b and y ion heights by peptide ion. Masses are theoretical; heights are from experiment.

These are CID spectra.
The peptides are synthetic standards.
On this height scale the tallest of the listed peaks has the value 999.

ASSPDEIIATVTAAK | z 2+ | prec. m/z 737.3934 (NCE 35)
{1402.742, 1} y14
{1327.674, 12} b14
{1315.710, 18} y13
{1256.637, 6} b13
{1228.678, 132} y12
{1185.600, 15} b12
{1131.626, 35} y11
{1084.552, 18} b11
{1016.599, 149} y10
{985.484, 22} b10
{887.556, 195} y9
{884.436, 51} b9
{813.399, 79} b8
{774.472, 491} y8
{700.315, 79} b7
{661.388, 350} y7
{658.359, 686} y13 2+
{614.843, 999} y12 2+
{590.351, 172} y6
{587.231, 28} b6
{566.316, 5} y11 2+
{508.803, 10} y10 2+
{489.303, 71} y5
{458.188, 7} b5
{444.282, 1} y9 2+
{390.235, 84} y4
{387.740, 2} y8 2+
{343.161, 4} b4
{289.187, 26} y3
{246.108, 3} b3
{218.150, 8} y2

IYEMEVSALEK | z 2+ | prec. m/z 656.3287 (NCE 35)
{1198.566, 90} y10
{1165.545, 57} b10
{1036.502, 363} b9
{1035.503, 999} y9
{923.418, 35} b8
{906.460, 505} y8
{852.381, 74} b7
{775.420, 328} y7
{765.349, 183} b6
{666.280, 72} b5
{646.377, 264} y6
{599.787, 80} y10 2+
{547.309, 376} y5
{537.238, 84} b4
{518.255, 33} y9 2+
{460.277, 175} y4
{453.734, 4} y8 2+
{406.197, 206} b3
{389.239, 55} y3
{388.213, 7} y7 2+
{277.155, 272} b2
{276.155, 36} y2
{274.158, 1} y5 2+

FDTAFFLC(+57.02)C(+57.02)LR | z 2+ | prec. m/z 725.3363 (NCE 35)
{1302.597, 8} y10
{1275.554, 100} b10
{1187.570, 63} y9
{1162.470, 27} b9
{1086.522, 114} y8
{1015.485, 599} y7
{1002.439, 85} b8
{868.417, 999} y6
{842.408, 252} b7
{729.324, 16} b6
{721.348, 45} y5
{608.264, 727} y4
{594.289, 95} y9 2+
{582.256, 297} b5
{543.765, 5} y8 2+
{508.246, 59} y7 2+
{448.234, 219} y3
{435.187, 105} b4
{364.150, 80} b3
{361.178, 1} y5 2+
{288.203, 52} y2
{263.103, 46} b2

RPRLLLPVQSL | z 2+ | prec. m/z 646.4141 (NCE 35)
{1135.720, 243} y10
{1073.694, 42} b9
{1038.667, 422} y9
{945.636, 136} b8
{882.566, 51} y8
{846.567, 4} b7
{769.482, 15} y7
{749.514, 330} b6
{656.398, 86} y6
{636.430, 230} b5
{580.867, 999} b10 2+
{568.364, 90} y10 2+
{543.314, 711} y5
{537.351, 813} b9 2+
{523.346, 558} b4
{473.321, 373} b8 2+
{446.261, 29} y4
{423.787, 116} b7 2+
{410.262, 76} b3
{375.261, 71} b6 2+
{347.193, 104} y3
{318.719, 33} b5 2+
{254.161, 343} b2
{219.134, 60} y2

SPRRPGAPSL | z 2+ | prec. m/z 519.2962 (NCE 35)
{906.490, 18} b9
{853.500, 7} y8
{819.458, 24} b8
{722.406, 38} b7
{697.399, 373} y7
{651.369, 30} b6
{594.347, 8} b5
{541.298, 548} y6
{497.294, 559} b4
{475.780, 257} y9 2+
{453.749, 975} b9 2+
{444.245, 48} y5
{427.254, 691} y8 2+
{410.233, 162} b8 2+
{387.224, 114} y4
{361.706, 214} b7 2+
{349.203, 3} y7 2+
{341.193, 83} b3
{326.188, 124} b6 2+
{316.187, 999} y3
{219.134, 158} y2
{185.092, 226} b2

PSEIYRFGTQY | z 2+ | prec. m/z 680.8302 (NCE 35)
{1263.600, 180} y10
{1179.579, 54} b10
{1176.568, 302} y9
{1051.521, 254} b9
{1047.526, 319} y8
{950.473, 173} b8
{934.442, 863} y7
{893.452, 268} b7
{771.378, 420} y6
{746.383, 539} b6
{632.304, 17} y10 2+
{615.277, 242} y5
{590.293, 999} b10 2+
{590.282, 999} b5
{588.788, 9} y9 2+
{526.264, 79} b9 2+
{524.267, 19} y8 2+
{475.740, 19} b8 2+
{468.209, 32} y4
{447.229, 6} b7 2+
{427.219, 218} b4
{411.187, 48} y3
{386.193, 6} y6 2+
{373.695, 6} b6 2+
{314.135, 214} b3
{310.140, 64} y2
{185.092, 1} b2

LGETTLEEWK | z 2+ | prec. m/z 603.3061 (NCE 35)
{1092.521, 458} y9
{1059.499, 177} b9
{1035.499, 332} y8
{906.457, 999} y7
{873.420, 225} b8
{805.409, 896} y6
{744.377, 136} b7
{704.361, 819} y5
{615.335, 75} b6
{591.277, 792} y4
{546.764, 52} y9 2+
{518.253, 131} y8 2+
{502.251, 155} b5
{462.235, 391} y3
{453.732, 7} y7 2+
{403.208, 28} y6 2+
{401.203, 214} b4
{352.684, 3} y5 2+
{333.192, 441} y2
{300.155, 225} b3
{171.113, 27} b2